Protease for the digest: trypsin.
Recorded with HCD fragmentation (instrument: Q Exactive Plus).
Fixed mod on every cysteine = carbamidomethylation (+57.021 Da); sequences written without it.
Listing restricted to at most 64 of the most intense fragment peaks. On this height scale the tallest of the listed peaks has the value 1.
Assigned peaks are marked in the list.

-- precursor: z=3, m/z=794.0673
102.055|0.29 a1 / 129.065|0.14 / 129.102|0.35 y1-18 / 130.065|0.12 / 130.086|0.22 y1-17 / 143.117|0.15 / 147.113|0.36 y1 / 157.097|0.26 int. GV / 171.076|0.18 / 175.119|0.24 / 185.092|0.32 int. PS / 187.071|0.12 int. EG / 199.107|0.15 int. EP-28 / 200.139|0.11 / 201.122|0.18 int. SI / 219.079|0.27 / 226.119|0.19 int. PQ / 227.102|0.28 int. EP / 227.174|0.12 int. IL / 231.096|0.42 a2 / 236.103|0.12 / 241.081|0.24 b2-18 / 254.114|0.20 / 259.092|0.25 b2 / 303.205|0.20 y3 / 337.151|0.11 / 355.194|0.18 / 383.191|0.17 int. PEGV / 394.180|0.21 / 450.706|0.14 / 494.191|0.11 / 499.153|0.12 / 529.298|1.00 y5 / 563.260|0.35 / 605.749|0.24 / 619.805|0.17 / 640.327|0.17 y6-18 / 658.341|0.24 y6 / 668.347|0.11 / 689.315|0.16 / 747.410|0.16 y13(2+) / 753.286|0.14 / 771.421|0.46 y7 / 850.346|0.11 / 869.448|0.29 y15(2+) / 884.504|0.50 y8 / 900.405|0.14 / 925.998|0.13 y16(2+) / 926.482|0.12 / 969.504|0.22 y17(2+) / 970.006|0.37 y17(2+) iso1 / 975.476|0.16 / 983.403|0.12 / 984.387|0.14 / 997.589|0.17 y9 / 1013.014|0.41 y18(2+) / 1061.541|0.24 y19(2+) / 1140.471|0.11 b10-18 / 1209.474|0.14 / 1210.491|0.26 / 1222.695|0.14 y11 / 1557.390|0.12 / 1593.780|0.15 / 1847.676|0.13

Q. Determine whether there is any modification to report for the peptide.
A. No, there is none to report.

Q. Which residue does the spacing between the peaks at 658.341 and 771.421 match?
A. Peak-to-peak difference 113.080; matches leucine or isoleucine (L/I), residue mass 113.084.

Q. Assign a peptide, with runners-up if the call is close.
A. EEPSSIEDRDPQILLEPEGVK (prob. 99%)